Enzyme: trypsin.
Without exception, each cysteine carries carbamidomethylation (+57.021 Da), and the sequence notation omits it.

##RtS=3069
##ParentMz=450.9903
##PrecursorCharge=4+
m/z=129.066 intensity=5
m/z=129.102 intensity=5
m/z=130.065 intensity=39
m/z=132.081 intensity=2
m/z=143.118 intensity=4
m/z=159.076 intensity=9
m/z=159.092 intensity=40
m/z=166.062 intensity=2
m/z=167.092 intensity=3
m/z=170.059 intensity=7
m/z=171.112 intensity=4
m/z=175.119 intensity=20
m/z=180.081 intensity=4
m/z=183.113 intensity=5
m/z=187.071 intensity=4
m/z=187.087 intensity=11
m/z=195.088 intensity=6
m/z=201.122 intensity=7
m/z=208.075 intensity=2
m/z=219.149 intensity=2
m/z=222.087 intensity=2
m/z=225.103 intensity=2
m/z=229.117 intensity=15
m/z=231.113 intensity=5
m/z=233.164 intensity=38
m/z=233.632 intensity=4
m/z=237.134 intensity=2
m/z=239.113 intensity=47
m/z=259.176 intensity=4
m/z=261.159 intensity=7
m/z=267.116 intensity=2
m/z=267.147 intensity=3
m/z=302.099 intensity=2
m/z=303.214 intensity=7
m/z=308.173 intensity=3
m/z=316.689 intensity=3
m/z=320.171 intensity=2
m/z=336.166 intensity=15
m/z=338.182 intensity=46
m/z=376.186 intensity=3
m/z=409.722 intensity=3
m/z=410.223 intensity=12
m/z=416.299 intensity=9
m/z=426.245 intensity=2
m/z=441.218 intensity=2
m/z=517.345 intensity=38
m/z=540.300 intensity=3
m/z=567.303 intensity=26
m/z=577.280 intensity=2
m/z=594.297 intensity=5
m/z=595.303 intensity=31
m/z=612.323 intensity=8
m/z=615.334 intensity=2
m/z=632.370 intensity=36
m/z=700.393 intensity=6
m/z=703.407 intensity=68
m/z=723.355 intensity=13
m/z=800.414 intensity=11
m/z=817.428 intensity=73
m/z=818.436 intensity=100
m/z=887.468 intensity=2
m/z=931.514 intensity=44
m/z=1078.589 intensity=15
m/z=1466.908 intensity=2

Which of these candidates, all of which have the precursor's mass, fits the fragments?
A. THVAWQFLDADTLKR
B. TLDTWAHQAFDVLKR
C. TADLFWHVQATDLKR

A (THVAWQFLDADTLKR). Matched b and y ion counts: 17 for A, 4 for B and 7 for C.

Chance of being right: 0.99
Annotated peaks:
143.12	internal-VA-CO
159.08	internal-DA-CO
159.09	Imm-W
171.11	internal-VA
175.12	y1
187.07	internal-DA
201.12	internal-LD-CO
229.12	internal-LD
233.16	internal-FL-CO
237.13	internal-HV
239.11	b2
259.18	y4++
261.16	internal-FL
302.10	internal-DAD
303.21	y2
308.17	y5-NH3++
316.69	y5++
320.17	b3-H2O
338.18	b3
376.19	internal-FLD
409.72	y7++
416.30	y3
517.35	y4
567.30	y14+++
577.28	b5-H2O
595.30	b5
632.37	y5
703.41	y6
723.36	b6
818.44	y7
931.51	y8
1078.59	y9